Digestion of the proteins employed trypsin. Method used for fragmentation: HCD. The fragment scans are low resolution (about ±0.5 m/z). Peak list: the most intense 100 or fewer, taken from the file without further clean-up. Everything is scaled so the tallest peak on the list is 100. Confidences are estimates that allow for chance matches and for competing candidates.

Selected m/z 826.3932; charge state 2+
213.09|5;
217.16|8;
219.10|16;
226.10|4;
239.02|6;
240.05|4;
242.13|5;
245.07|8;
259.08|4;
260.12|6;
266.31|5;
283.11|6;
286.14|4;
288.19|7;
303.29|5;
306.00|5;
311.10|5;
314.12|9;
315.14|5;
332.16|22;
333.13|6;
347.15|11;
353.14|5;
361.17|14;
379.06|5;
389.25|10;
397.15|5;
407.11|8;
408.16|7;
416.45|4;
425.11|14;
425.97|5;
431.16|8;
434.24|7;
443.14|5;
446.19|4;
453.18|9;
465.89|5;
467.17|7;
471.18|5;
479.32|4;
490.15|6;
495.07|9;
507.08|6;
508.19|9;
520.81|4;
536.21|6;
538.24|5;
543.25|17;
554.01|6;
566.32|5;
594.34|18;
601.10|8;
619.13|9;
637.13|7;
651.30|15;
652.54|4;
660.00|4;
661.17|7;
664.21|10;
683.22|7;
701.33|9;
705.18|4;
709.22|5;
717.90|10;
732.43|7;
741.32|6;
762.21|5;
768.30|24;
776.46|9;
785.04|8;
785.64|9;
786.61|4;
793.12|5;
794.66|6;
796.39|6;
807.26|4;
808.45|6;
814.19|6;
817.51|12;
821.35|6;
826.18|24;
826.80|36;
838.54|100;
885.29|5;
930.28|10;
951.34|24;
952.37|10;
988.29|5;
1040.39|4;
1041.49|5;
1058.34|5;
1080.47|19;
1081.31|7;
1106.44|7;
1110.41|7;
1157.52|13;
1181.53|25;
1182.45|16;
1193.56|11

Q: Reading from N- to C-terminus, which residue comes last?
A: Lysine (K)

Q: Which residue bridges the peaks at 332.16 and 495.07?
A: The step is 162.91; tyrosine (Y) has residue mass 163.06 and matches it.

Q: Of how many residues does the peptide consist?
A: The peptide is 13 residues long.

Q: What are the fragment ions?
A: {"314.12": "b3-H2O+", "332.16": "b3+", "434.24": "y3+", "467.17": "a4+", "495.07": "b4+", "566.32": "a5+", "594.34": "b5+", "664.21": "y5+", "817.51": "prec-H2O++", "930.28": "y7+", "988.29": "b8+", "1040.39": "y8-H2O+", "1041.49": "y8-NH3+", "1157.52": "y9+"}

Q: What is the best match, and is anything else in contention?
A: SPFYVQHETETWK (almost certain, 99%)

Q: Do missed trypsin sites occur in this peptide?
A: Count: 0.

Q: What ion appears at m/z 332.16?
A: The ion b3+ accounts for m/z 332.16: the first 3 residues (SPF), charge 1+.

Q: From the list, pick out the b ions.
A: b3, b4, b5 and b8.